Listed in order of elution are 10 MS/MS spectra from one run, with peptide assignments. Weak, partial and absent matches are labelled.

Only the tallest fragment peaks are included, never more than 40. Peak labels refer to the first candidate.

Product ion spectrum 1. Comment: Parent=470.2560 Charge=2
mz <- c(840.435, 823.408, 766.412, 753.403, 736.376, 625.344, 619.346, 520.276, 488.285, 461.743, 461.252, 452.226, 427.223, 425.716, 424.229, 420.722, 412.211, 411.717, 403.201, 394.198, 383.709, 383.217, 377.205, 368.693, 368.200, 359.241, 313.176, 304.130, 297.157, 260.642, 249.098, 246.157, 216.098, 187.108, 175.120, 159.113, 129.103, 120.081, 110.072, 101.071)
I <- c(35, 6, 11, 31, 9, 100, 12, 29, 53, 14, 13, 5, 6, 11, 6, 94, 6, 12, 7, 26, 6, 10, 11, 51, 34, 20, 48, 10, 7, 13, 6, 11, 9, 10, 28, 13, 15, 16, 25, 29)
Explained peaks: 175.120 y1 | 246.157 y2 | 359.241 y3 | 488.285 y4 | 452.226 b5 | 424.229 a5 | 461.252 precursor-H2O²⁺ | 461.743 precursor-NH3²⁺ | 110.072 immonium H
Match: GHGSLELAR
Confidence in the match: 0.65
Other contenders: none in contention

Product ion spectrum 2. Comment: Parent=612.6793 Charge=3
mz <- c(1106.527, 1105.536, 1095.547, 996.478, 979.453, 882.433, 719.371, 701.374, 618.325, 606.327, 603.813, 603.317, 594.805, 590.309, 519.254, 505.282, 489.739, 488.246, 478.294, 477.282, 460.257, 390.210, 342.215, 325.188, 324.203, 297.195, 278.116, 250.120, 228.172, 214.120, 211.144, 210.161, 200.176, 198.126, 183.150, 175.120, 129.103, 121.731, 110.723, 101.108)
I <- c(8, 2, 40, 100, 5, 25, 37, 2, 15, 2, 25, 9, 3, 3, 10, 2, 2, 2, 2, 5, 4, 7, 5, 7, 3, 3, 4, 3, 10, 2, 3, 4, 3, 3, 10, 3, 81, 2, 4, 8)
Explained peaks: no assignments
Match: no reliable match
Seems to contain ions of: KVNYTVENTR (2+), giving 175.120 y1 | 228.172 b2 | 342.215 b3 | 390.210 y3 | 519.254 y4 | 606.327 b5 | 618.325 y5 | 719.371 y6 | 882.433 y7 | 996.478 y8 | 1095.547 y9

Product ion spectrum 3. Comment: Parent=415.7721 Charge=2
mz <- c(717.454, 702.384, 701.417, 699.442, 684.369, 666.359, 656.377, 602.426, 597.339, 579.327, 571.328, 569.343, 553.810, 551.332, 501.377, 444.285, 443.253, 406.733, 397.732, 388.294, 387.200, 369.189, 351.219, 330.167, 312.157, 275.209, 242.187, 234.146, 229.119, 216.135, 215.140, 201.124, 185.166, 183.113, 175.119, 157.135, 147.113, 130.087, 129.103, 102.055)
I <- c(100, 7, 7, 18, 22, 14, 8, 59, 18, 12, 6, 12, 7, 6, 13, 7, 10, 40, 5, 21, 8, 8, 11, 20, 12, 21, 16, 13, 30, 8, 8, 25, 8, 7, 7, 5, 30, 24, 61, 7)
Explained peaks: 147.113 y1 | 275.209 y2 | 388.294 y3 | 501.377 y4 | 602.426 y5 | 717.454 y6 | 229.119 b2 | 330.167 b3 | 443.253 b4 | 129.103 y1-H2O | 130.087 y1-NH3 | 699.442 y6-H2O | 312.157 b3-H2O | 201.124 a2 | 215.140 internal-TI | 242.187 internal-IK
Match: IDTIIKK
Confidence in the match: 0.95
Other contenders: none in contention

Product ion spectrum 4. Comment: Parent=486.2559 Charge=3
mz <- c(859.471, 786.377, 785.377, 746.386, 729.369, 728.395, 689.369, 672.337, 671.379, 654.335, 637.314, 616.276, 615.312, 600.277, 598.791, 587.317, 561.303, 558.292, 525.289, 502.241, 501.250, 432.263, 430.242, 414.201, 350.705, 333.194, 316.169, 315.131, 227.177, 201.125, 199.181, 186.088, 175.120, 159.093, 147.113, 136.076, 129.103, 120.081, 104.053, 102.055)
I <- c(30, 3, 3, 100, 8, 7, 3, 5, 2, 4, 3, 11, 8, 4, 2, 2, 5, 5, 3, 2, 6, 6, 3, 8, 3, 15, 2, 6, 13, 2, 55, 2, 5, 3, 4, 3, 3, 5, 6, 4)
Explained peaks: no assignments
Match: none found

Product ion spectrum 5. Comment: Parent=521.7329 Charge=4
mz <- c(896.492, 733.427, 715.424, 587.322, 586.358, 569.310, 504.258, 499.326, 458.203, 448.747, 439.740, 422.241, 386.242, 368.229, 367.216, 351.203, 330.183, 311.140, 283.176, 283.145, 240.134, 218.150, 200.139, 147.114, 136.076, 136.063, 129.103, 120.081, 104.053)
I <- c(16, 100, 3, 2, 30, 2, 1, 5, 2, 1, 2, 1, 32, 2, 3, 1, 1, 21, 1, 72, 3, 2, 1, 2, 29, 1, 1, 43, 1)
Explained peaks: no assignments
Match: none found
Seems to contain ions of: FYFSLPAAK (2+), giving 147.114 y1 | 218.150 y2 | 311.140 b2 | 386.242 y4 | 499.326 y5 | 586.358 y6 | 733.427 y7 | 896.492 y8

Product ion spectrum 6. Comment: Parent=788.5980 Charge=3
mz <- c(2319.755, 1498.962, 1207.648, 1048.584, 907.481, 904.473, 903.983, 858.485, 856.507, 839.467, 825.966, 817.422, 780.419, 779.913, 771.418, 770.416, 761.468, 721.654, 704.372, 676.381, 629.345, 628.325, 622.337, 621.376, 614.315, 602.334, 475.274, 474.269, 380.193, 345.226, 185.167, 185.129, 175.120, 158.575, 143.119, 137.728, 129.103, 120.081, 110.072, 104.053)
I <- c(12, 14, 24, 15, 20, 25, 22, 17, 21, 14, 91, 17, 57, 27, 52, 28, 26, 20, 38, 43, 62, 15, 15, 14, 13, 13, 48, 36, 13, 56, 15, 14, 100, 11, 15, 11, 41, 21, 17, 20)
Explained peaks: no assignments
Match: unknown

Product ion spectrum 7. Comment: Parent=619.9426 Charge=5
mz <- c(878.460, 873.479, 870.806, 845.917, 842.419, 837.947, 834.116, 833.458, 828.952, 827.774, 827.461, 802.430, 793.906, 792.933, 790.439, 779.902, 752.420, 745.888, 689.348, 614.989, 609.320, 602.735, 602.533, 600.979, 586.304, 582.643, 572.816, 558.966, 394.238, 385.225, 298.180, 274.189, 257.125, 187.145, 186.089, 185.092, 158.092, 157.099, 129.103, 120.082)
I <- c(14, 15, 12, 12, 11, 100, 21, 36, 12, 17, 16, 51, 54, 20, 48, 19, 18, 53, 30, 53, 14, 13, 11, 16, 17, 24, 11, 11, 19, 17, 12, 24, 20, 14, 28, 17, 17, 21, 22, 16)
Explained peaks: no assignments
Match: not identified

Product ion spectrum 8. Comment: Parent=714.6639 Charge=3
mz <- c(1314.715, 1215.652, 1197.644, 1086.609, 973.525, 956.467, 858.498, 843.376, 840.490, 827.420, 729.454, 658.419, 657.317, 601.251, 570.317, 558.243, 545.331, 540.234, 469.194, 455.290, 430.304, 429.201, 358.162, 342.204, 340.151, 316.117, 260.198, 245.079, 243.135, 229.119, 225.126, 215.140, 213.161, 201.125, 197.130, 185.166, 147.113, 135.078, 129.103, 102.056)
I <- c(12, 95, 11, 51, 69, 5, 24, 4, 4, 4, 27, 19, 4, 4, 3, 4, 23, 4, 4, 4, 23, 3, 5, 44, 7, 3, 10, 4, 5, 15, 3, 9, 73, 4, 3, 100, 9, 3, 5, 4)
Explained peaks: no assignments
Match: unassigned

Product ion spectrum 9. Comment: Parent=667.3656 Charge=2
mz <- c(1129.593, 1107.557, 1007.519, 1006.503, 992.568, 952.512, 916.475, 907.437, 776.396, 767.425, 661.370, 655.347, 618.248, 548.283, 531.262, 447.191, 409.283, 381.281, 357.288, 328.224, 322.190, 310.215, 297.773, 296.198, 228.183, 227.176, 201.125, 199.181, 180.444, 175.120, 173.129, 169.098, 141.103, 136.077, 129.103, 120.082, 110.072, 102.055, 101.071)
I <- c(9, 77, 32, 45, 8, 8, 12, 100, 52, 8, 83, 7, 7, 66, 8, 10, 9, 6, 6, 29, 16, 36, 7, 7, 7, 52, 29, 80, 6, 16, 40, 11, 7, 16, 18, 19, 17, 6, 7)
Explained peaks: no assignments
Match: unidentified

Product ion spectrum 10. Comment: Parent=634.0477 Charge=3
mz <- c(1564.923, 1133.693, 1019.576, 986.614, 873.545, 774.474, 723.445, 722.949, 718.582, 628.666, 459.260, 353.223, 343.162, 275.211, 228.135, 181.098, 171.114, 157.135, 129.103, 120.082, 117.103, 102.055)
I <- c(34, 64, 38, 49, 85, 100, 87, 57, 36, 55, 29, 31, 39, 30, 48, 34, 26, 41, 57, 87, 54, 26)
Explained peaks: 275.211 y2 | 774.474 y7 | 873.545 y8 | 986.614 y9 | 1133.693 y10 | 722.949 y13²⁺ | 129.103 y1-H2O | 171.114 internal-AV | 459.260 internal-PTIF | 102.055 immonium E | 120.082 immonium F | 723.445 y13²⁺ isotope
Match: ARDLPTIFIVSAVELKK
Confidence in the match: 0.90
Other contenders: none in contention

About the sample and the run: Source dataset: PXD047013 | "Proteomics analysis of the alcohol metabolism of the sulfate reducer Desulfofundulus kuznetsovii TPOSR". The sample was obtained from Desulfofundulus sp. TPOSR. Experimental condition: strain: TPOSR (DSM 110707); genome: GCF_011393055.1; material: cells; treatment: lactate (20 mM) as electron donor; time: mid-exponential phase. Proteins were cut into peptides with trypsin. MS2 spectra: HCD, acquired on Orbitrap Exploris 480.